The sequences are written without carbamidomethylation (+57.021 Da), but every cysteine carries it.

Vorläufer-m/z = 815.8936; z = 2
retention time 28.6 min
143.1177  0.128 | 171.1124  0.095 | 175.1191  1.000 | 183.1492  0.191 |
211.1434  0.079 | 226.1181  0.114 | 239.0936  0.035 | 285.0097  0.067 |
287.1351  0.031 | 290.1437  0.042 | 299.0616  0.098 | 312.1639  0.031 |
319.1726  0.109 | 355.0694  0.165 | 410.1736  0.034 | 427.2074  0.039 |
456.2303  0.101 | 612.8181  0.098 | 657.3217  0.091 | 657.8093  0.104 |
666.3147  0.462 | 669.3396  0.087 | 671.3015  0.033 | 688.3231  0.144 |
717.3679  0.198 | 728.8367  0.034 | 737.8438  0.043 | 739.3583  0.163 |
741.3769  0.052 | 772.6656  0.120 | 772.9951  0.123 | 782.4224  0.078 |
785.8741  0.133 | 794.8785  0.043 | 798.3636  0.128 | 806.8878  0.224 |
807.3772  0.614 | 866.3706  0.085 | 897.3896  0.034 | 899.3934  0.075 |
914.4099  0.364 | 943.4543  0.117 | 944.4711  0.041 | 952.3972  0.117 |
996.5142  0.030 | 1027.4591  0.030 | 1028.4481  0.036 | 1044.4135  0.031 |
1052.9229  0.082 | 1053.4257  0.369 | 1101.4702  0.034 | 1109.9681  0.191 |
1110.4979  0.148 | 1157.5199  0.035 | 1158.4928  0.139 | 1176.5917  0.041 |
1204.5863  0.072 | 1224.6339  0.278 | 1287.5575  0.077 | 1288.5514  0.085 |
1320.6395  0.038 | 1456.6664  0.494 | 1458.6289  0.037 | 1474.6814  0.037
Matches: {"GLEGFGRPENFHDR": "99%"}
Chemical formula: C71H103N23O22
Theoretical neutral mass: 1629.7648 Da
Mass error: +4.8 ppm
Matched intensity: 53%
Cleavages seen: 7 of 13
Neutral mass: 1629.773 Da
Explained peaks: a2 143.1177; b2 171.1124; y1 175.1191; y2 290.1437; y3-17 410.1736; y3 427.2074; y11-18^2 657.3217; y11-17^2 657.8093; y11^2 666.3147; y5-17 671.3015; y5 688.3231; b7 717.3679; b13^2 728.8367; precursor-18^2 806.8878; precursor-17^2 807.3772; y7-17 897.3896; y7 914.4099; b9 943.4543; y9-17 1110.4979; b11 1204.5863; b13 1456.6664
Likely also present: GAPLSDGDRDGDCVQCPWHGSR (3+), giving b3 226.1181; y3 319.1726; y4 456.2303; y7 899.3934; y8 1027.4591

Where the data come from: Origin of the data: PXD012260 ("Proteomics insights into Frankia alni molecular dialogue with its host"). The analysed material came from Frankia alni ACN14a. Sample conditions: strain: ACN14a. Enzymatic digestion was performed using trypsin. Mass spectrometer: Q Exactive.